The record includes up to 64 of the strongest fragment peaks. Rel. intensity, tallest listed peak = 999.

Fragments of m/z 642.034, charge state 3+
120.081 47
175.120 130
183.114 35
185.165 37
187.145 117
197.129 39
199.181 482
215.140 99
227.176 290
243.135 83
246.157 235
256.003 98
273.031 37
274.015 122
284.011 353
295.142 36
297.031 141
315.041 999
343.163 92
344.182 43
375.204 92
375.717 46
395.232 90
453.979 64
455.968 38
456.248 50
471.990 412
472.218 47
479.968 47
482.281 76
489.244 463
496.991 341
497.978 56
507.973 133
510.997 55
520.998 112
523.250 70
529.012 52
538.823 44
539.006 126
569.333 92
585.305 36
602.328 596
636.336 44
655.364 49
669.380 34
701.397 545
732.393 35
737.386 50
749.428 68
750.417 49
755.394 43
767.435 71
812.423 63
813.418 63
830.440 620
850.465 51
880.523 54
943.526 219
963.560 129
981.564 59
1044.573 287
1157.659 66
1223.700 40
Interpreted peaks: y1 at 175.120, y2 at 246.157, y3 at 375.204, y4 at 489.244, y5 at 602.328, y6 at 701.397, y7 at 830.440, y8 at 943.526, y9 at 1044.573, y10 at 1157.659, b2 at 227.176, b5 at 569.333, b7 at 767.435, b8 at 880.523, b9 at 981.564, b11 at 1223.700, y4-NH3 at 472.218, y5-NH3 at 585.305, y7-H2O at 812.423, y7-NH3 at 813.418, y12-H2O^2+ at 669.380, b7-H2O at 749.428, b9-H2O at 963.560, a2 at 199.181, internal-TL-CO at 187.145, internal-TL-H2O at 197.129, internal-TL at 215.140, internal-LE at 243.135, internal-LDN at 343.163, internal-TLE at 344.182, internal-ILDN at 456.248, internal-PTLTLE at 655.364
Possible peptides:
1. IILDNPTLTLEVLNEAR, probability 99%
Source protein: Protein-glutamine gamma-glutamyltransferase E (TGM3, Q08188) | Residues: 590-606

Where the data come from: Biological source: Homo sapiens. Note that fragmentation was by HCD.